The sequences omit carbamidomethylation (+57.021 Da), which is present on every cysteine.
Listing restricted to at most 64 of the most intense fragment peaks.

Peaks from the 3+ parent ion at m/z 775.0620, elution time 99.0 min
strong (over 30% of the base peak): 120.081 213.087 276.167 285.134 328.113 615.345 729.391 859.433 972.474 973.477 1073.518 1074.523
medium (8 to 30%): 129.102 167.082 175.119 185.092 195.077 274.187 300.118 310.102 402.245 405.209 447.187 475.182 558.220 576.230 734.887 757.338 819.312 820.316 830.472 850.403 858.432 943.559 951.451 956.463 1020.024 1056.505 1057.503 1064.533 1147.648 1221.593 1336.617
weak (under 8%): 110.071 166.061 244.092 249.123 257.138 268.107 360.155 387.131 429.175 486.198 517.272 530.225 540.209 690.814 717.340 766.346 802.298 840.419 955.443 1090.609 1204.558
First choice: FHKFDEDEKGFITIVDVQR
Confidence: 90%
Formula: C106H159N27O32
Matched intensity: 17%
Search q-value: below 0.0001
Organism: Mus musculus
What each peak is: 110.071 immonium H | 120.081 immonium F | 175.119 y1 | 257.138 a2 | 285.134 b2 | 402.245 y3 | 517.272 y4 | 690.814 b11++ | 830.472 y7 | 943.559 y8 | 1020.024 y17++ | 1147.648 y10

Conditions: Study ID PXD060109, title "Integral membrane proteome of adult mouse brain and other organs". The biological source of the sample is Mus musculus. The sample: genotype: wild type; material: heart; extract: integral membrane fraction (carbonate-extracted); time: adult. Enzymatic digestion was performed using trypsin.